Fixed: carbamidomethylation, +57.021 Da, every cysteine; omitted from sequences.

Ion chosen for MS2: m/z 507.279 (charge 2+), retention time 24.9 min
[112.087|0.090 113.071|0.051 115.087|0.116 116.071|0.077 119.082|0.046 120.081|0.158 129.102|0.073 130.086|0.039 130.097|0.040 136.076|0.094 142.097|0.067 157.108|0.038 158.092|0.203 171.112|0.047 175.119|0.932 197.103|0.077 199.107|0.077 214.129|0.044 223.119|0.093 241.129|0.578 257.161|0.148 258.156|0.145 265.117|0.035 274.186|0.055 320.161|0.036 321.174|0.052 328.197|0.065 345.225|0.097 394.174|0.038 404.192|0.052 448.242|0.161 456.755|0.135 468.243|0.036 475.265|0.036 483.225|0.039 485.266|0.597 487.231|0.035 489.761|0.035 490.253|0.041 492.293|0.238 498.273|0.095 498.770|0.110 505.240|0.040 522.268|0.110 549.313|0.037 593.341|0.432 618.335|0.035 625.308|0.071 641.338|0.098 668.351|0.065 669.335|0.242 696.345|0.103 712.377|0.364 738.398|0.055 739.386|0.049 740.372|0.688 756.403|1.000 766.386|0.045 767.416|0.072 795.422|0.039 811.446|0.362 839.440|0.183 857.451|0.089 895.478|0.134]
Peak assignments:
imm. R-NH3	112.09
imm. F	120.08
imm. Y	136.08
y1-H2O	157.11
y1-NH3	158.09
int. AV	171.11
y1	175.12
b2-NH3	241.13
y2-NH3	257.16
b2	258.16
int. YT	265.12
y2	274.19
int. TFA	320.16
y3-NH3	328.20
y3	345.23
b3-NH3	404.19
y7-NH3^2	448.24
y7^2	456.76
y4-NH3	475.27
int. YTFA	483.23
y4	492.29
prec-H2O^2	498.27
prec-NH3^2	498.77
b4-NH3	505.24
b4	522.27
y5	593.34
a5	641.34
b5	669.34
a6	712.38
y6-H2O	738.40
b6	740.37
y6	756.40
a7	811.45
b7	839.44
y7-NH3	895.48
Ranking:
#1 TRYTFAVR	99%
Modifications: none | Theoretical neutral mass: 1012.5454 Da | Explained intensity: 76% | Neutral mass: 1012.543 Da | Residues the ladder does not order: none

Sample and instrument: Acquired with HCD fragmentation. Origin: chemical peptide synthesis.